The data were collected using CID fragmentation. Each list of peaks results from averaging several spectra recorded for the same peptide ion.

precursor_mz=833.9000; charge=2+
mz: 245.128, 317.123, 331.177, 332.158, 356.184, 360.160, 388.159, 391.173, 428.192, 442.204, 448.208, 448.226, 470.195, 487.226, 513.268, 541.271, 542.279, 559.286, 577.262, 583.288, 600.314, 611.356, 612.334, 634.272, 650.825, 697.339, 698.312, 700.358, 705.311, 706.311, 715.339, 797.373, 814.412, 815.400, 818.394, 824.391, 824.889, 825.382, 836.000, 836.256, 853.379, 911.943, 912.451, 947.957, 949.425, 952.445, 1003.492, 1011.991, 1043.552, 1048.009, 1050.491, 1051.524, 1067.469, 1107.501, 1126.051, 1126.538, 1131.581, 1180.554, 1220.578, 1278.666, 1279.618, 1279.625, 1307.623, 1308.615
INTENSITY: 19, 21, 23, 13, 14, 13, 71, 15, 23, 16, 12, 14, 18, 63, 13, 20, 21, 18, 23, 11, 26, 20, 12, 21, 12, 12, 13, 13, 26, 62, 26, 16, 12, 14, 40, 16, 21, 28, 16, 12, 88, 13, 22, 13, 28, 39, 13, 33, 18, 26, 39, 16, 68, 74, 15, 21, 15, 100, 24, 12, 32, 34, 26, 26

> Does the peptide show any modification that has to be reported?
Yes, the peptide bears carbamidomethylation on C12.

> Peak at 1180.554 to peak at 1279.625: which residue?
Gap: 99.071 | Match: valine (V) | Residue mass: 99.068

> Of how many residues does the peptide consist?
14 residues long.

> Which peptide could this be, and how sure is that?
#1 MANAVLDVFEEC[+57.0215]LR [0.99]

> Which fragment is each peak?
  317.123 b3
  356.184 int(ANAV)
  360.160 a4
  388.159 b4
  448.226 y3
  470.195 b5-NH3
  487.226 b5
  577.262 y4
  583.288 b6-NH3
  600.314 b6
  697.339 b7-H2O
  698.312 b7-NH3
  706.311 y5
  715.339 b7
  797.373 b8-NH3
  814.412 b8
  824.889 parent-H2O^2
  825.382 parent-NH3^2
  853.379 y6
  952.445 y7
  1067.469 y8
  1180.554 y9
  1279.625 y10